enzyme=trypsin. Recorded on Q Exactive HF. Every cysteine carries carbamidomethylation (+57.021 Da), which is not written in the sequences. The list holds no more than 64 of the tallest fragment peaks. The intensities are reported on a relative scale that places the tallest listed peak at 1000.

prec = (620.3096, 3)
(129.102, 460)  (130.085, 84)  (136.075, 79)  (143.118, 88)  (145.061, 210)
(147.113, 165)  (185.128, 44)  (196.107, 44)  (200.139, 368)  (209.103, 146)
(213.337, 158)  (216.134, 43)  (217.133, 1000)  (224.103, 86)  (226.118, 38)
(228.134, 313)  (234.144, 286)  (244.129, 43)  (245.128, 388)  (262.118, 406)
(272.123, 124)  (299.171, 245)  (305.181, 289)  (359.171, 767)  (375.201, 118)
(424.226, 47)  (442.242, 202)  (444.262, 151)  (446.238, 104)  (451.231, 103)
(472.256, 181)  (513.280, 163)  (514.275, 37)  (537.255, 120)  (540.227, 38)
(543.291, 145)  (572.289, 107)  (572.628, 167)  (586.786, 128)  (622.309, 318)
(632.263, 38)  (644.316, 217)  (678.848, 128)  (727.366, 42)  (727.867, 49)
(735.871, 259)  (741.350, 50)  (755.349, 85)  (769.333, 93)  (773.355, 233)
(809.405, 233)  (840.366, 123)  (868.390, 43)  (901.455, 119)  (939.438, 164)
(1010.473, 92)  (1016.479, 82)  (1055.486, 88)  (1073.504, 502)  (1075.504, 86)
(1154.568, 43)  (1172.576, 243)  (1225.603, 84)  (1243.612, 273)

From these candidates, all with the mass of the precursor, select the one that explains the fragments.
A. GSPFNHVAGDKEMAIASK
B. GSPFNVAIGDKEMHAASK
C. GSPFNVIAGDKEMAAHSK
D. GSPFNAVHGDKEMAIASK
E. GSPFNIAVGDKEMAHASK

E: GSPFNIAVGDKEMAHASK. b and y ions that find a matching peak: 9 for A, 15 for B, 15 for C, 9 for D and 20 for E.

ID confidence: very strong, 99%
Peak labels:
- int. PF-CO, 217.133
- int. PFN, 359.171
- y(10), 1073.504
- y(1)-H2O, 129.102
- int. FN, 262.118
- int. PF, 245.128
- int. NI-CO, 200.139
- y(12)++, 622.309
- int. NI, 228.134
- y(3), 305.181
- y(2), 234.144
- y(12), 1243.612
- y(14)++, 735.871
- int. NIA, 299.171
- y(11), 1172.576
- y(15)++, 809.405
- y(7), 773.355
- y(6), 644.316
- b(2), 145.061
- y(4), 442.242
- int. PFNI, 472.256
- y(16)+++ M+1, 572.628
- y(1), 147.113
- y(5), 513.280
- int. AH, 209.103
- int. PFNIA, 543.291
- y(13)++, 678.848
- y(11)++, 586.786
- int. VGD, 272.123
- y(10)++, 537.255
- y(8), 901.455
- int. FNI, 375.201
- y(16)+++, 572.289
- int. FNIA, 446.238
- y(8)++, 451.231
- y(10)-H2O, 1055.486
- b(3)-H2O, 224.103
- y(7)-H2O, 755.349
- y(1)-NH3, 130.085
- y(12)-H2O, 1225.603
- y(9), 1016.479
- y(14)-NH3++ M+1, 727.867
- y(4)-H2O, 424.226
- int. IA, 185.128
- y(11)-H2O, 1154.568
- int. DK, 244.129
- y(2)-H2O, 216.134
- y(14)-NH3++, 727.366